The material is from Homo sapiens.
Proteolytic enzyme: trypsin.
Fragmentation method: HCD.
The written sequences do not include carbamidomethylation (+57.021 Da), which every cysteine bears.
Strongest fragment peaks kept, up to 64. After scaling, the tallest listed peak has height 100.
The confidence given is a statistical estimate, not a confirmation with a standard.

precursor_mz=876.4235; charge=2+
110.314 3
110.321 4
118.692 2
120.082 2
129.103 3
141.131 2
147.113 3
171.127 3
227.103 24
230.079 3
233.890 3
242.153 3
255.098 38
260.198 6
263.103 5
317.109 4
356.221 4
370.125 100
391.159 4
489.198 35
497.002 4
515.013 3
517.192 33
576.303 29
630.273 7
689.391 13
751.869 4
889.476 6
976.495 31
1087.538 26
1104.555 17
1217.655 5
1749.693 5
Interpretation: (+42.01)-TEDFIQSAEISNDLK (very strong, 99%)
Formula: C75H118N18O30
Theoretical neutral mass: 1750.8261 Da
Mass error: +3.6 ppm
Share of listed intensity explained: 77%
Bonds covered: 8 of 14
Order not fixed by the main ion series: T1-F4, A8-E9, S11-D13
Explained peaks:
m/z 147.113: y1 +K
m/z 260.198: y2 +L
m/z 576.303: y5 +SND
m/z 689.391: y6 +I
m/z 889.476: y8 +AE
m/z 976.495: y9 +S
m/z 1104.555: y10 +Q
m/z 1217.655: y11 +I
m/z 129.103: y1-H2O
m/z 1087.538: y10-NH3
m/z 255.098: b2-H2O
m/z 370.125: b3-H2O
m/z 517.192: b4-H2O
m/z 630.273: b5-H2O
m/z 230.079: internal ND
m/z 242.153: internal IQ
m/z 263.103: internal DF
m/z 317.109: internal SND
m/z 120.082: Imm-F